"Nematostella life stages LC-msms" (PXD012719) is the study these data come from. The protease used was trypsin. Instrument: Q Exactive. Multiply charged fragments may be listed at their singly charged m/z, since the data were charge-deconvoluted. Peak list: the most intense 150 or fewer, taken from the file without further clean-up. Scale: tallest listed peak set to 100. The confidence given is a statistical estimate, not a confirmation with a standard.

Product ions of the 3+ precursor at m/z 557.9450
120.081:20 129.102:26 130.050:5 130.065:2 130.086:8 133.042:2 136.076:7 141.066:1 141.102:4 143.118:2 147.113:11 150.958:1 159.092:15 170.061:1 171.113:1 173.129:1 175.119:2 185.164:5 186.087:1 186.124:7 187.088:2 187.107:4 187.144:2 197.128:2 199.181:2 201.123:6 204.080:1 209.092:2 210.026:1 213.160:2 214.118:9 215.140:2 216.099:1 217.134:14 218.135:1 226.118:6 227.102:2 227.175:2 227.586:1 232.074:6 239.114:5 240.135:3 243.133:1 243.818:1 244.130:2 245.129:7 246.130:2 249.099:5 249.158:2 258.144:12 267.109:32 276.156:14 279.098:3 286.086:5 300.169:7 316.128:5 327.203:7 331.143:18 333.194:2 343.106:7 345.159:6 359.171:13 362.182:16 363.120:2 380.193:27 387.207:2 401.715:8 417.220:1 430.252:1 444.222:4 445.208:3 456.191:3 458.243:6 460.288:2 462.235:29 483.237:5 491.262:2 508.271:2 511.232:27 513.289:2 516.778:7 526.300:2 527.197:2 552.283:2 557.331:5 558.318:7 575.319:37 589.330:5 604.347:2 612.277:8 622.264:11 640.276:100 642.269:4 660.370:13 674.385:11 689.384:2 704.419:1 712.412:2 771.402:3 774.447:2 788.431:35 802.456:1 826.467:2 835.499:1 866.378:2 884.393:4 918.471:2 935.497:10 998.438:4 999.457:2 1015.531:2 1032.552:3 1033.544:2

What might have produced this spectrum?
HELMEPFNVLWEK (99%)

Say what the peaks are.
120.081 = imm(F), 129.102 = y(1)-H2O, 130.086 = y(1)-NH3, 147.113 = y(1), 159.092 = imm(W), 185.164 = internal-VL-CO, 186.124 = internal-NV-CO, 209.092 = internal-EP-H2O, 213.160 = internal-VL, 214.118 = internal-NV, 215.140 = internal-EL-CO, 217.134 = internal-PF-CO, 218.135 = internal-PF-CO isotope, 227.102 = internal-EP, 239.114 = a(2), 243.133 = internal-EL, 245.129 = internal-PF, 246.130 = internal-PF isotope, 249.099 = b(2)-H2O, 258.144 = y(2)-H2O, 267.109 = b(2), 276.156 = y(2), 300.169 = internal-LW, 316.128 = internal-WE, 327.203 = internal-NVL, 359.171 = internal-PFN, 362.182 = b(3)-H2O, 380.193 = b(3), 444.222 = y(3)-H2O, 445.208 = y(3)-NH3, 458.243 = internal-PFNV, 462.235 = y(3), 483.237 = a(4), 508.271 = y(8)-NH3(2+), 511.232 = b(4), 516.778 = y(8)(2+), 575.319 = y(4), 612.277 = a(5), 622.264 = b(5)-H2O, 640.276 = b(5), 674.385 = y(5), 771.402 = y(6)-NH3, 788.431 = y(6), 866.378 = b(7)-H2O, 884.393 = b(7), 918.471 = y(7)-NH3, 935.497 = y(7), 998.438 = b(8), 1015.531 = y(8)-NH3, 1032.552 = y(8)

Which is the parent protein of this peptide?
Peptidase M24 domain-containing protein (NEMVEDRAFT_v1g171629, A7SKM1), residues 302 to 314.